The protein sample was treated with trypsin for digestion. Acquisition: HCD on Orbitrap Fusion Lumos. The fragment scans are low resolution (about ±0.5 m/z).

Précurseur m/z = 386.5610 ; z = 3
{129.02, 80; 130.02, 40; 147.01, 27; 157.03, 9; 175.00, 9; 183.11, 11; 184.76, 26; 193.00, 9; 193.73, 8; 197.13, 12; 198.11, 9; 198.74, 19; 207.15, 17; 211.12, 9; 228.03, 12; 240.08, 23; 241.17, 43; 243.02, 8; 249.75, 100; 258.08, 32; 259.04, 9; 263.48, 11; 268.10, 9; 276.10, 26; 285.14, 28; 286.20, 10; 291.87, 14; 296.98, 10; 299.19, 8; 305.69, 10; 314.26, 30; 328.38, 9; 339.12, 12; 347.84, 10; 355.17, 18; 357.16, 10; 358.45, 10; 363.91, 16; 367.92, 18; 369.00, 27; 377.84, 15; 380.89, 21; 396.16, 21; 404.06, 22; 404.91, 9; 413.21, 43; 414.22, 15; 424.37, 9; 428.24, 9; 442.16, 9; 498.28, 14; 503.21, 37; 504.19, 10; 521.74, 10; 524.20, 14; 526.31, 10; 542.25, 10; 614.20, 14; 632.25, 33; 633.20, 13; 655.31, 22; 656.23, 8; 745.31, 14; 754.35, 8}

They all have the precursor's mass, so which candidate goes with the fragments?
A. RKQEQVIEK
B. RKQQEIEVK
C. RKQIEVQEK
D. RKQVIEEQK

C

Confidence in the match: firm, 99%
Labelled peaks: 147.01 -> y1; 276.10 -> y2; 404.06 -> y3; 503.21 -> y4; 632.25 -> y5; 745.31 -> y6; 285.14 -> b2; 413.21 -> b3; 207.15 -> b3²⁺; 526.31 -> b4; 655.31 -> b5; 328.38 -> b5²⁺; 754.35 -> b6; 377.84 -> b6²⁺; 258.08 -> y2-H2O; 193.73 -> y3-H2O²⁺; 268.10 -> b2-NH3; 396.16 -> b3-NH3; 129.02 -> a1 or y1-H2O; 414.22 -> b3 iso1; 504.19 -> y4 iso1; 633.20 -> y5 iso1; 656.23 -> b5 iso1